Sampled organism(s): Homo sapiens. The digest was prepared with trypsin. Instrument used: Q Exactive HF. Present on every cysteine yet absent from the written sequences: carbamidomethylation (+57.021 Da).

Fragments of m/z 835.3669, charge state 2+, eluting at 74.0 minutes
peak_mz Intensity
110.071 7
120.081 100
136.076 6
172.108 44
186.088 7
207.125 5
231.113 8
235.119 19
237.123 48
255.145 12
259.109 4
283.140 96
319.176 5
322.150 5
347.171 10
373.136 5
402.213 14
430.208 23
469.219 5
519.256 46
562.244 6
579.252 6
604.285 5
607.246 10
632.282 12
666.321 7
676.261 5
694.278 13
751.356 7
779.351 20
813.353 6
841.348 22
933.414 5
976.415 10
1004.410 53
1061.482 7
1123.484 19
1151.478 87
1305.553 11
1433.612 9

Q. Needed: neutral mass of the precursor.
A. 1668.719 Da, calculated as (m/z − 1.00728) × 2.

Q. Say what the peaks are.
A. 237.123: y(2)+; 519.256: y(5)+; 666.321: y(6)+; 373.136: b(4)+; 607.246: b(6)+; 694.278: b(7)+; 841.348: b(8)+; 1004.410: b(9)+; 1151.478: b(10)+; 1305.553: b(12)+; 1433.612: b(13)+; 347.171: y(3)-H2O+; 579.252: a(6)+; 813.353: a(8)+; 976.415: a(9)+; 1123.484: a(10)+; 186.088: int(GQ); 207.125: int(PH-CO); 235.119: int(PH); 283.140: int(PGQ); 322.150: int(PHS); 430.208: int(FPGQ); 469.219: int(PHSF); 632.282: int(PHSFY); 779.351: int(PHSFYF); 110.071: imm. H; 120.081: imm. F; 136.076: imm. Y

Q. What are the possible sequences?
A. AGEDPHSFYFPGQFA [confident]